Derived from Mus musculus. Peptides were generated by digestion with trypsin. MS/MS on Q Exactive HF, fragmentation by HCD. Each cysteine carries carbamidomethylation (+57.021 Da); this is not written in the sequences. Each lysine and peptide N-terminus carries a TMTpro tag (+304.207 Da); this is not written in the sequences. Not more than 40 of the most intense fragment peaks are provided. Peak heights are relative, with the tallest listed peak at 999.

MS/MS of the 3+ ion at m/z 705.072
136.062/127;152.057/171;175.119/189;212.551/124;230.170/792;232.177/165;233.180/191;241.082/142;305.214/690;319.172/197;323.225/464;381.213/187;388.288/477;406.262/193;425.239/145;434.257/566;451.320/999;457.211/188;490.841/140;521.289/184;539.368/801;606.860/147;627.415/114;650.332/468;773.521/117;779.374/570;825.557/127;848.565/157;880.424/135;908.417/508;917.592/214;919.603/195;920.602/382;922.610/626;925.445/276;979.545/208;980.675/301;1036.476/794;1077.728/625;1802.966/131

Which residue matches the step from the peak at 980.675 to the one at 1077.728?
Measured gap 97.053 versus residue mass 97.053: a match to proline (P).

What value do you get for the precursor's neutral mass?
The expression (m/z − 1.00728) × 3 evaluates to 2112.194 Da.

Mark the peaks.
451.320  y1 +K
980.675  y3 +PK
490.841  y3++
1077.728  y4 +P
539.368  y4++
434.257  b1 +E
521.289  b2 +S
650.332  b3 +E
779.374  b4 +E
908.417  b5 +E
1036.476  b6 +Q
406.262  a1
880.424  a5
627.415  internal PPK
305.214  cleaved tag

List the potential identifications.
ESEEEQPPKK (confident)

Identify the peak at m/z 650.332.
m/z 650.332 = b3; the first 3 residues (ESE), charge 1+.